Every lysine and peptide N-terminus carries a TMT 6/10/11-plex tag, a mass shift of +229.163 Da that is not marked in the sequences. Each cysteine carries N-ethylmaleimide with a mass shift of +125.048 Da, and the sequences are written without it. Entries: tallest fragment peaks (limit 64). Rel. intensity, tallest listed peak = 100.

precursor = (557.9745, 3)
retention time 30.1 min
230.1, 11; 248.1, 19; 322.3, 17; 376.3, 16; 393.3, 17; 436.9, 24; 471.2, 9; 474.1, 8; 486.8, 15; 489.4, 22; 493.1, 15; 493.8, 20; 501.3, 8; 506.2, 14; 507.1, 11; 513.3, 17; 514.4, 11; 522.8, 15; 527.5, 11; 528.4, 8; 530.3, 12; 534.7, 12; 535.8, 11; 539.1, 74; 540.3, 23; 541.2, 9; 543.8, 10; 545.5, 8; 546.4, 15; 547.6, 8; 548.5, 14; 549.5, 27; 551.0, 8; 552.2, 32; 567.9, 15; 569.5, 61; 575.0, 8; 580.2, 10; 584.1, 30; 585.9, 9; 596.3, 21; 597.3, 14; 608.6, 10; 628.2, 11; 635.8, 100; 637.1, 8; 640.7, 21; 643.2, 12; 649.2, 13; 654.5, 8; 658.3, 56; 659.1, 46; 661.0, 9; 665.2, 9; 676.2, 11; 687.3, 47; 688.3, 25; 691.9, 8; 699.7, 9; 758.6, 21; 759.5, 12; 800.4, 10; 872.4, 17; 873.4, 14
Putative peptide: VTAGELGGN(deam)HLAFR [firm]
PTMs: deamidation on N9
Theoretical neutral mass: 1670.8943 Da
Precursor mass error: +4.4 ppm
Matched intensity: 28%
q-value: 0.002
Precursor neutral mass: 1670.902 Da
Peak labels:
- 322.3: y2
- 393.3: y3
- 506.2: y4
- 643.2: y5
- 758.6: y6
- 872.4: y8
- 436.9: y8++
- 501.3: b3
- 687.3: b5
- 800.4: b6
- 584.1: b10++
- 640.7: b11++
- 676.2: b12++
- 376.3: y3-NH3
- 552.2: parent-H2O+++
- 688.3: b5 M+1
- 759.5: y6 M+1

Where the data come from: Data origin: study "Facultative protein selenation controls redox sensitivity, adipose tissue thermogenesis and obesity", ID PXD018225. Derived from Mus musculus. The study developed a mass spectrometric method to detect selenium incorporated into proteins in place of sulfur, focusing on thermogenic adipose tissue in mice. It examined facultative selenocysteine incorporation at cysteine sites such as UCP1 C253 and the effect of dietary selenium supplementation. The proteins underwent trypsin digestion. Acquisition details: instrument LTQ Orbitrap Velos, fragmentation CID. Low-resolution MS/MS; allow 0.5 m/z on fragment masses.